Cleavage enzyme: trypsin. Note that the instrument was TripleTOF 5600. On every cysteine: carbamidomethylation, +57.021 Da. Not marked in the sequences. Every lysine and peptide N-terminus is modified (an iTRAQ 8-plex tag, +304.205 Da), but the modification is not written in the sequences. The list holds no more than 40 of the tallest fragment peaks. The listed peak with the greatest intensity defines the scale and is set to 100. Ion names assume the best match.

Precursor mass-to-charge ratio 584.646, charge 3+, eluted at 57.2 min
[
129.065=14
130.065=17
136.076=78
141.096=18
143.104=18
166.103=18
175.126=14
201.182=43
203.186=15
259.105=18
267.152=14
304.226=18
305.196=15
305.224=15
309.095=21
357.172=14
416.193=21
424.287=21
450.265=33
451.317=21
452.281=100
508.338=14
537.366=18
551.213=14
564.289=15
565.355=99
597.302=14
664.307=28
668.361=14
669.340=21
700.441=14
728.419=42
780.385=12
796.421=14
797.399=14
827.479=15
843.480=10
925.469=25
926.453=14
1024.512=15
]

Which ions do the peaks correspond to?
668.361 = y5, 796.421 = y6, 925.469 = y7, 1024.512 = y8, 452.281 = b1, 565.355 = b2, 728.419 = b3, 424.287 = a1, 537.366 = a2, 700.441 = a3, 136.076 = Imm-Y

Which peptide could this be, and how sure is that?
FIYVEQAFFQR 98%

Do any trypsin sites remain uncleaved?
None were missed.

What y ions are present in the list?
y5, y6, y7 and y8.

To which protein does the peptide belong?
Alpha-mannosidase (Ahy_A06g029474, A0A445CTA4), residues 89 to 99 (shared; other genes: 2).

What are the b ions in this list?
b1, b2 and b3.